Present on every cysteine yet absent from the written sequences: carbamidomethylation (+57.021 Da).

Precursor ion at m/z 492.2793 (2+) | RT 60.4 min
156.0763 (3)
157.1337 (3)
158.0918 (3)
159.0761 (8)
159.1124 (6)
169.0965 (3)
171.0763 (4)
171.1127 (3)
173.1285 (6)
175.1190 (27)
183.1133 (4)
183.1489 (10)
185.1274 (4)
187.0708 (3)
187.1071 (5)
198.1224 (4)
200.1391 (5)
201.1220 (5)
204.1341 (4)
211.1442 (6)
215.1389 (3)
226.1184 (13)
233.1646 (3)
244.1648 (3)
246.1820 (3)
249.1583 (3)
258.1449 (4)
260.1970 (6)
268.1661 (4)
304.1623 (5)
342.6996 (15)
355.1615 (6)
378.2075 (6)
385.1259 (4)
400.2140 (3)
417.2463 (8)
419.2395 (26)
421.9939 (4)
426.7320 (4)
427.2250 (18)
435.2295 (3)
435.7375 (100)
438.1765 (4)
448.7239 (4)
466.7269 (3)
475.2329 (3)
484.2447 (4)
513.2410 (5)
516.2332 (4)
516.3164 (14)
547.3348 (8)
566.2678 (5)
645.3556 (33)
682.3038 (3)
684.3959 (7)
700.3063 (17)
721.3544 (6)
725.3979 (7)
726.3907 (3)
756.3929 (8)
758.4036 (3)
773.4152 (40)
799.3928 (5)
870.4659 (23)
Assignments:
y1	175.1190
y2	304.1623
y3	417.2463
y4	516.3164
y5	645.3556
y6	773.4152
y7	870.4659
y7++	435.7375
b2	211.1442
y1-NH3	158.0918
y6-NH3	756.3929
y6-H2O++	378.2075
y7-H2O++	426.7320
y7-NH3++	427.2250
a2	183.1489
internal PQ-CO	198.1224
internal PQ	226.1184
internal PQE	355.1615
Proposed peptide: IPQEVLER (confidence 99%)
Modified residues: none
Calculated mass: 982.5447 Da
Precursor error: -0.7 ppm
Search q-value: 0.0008
Neutral mass: 982.544 Da

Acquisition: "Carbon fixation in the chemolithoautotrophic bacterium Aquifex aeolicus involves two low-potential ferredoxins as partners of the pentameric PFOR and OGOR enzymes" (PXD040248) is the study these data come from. The biological material was derived from Aquifex aeolicus. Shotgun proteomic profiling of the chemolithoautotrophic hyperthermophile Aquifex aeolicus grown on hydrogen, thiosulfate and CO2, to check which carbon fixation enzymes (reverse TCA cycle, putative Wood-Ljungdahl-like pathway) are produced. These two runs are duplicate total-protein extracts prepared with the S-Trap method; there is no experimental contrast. The sample: strain: VF5; material: cells; medium: SME mineral medium with thiosulfate under H2/CO2; time: late exponential phase; extract: total protein extract (5% SDS), S-Trap digestion. Proteins were subjected to digestion with trypsin. Spectra were recorded on Q Exactive using HCD fragmentation.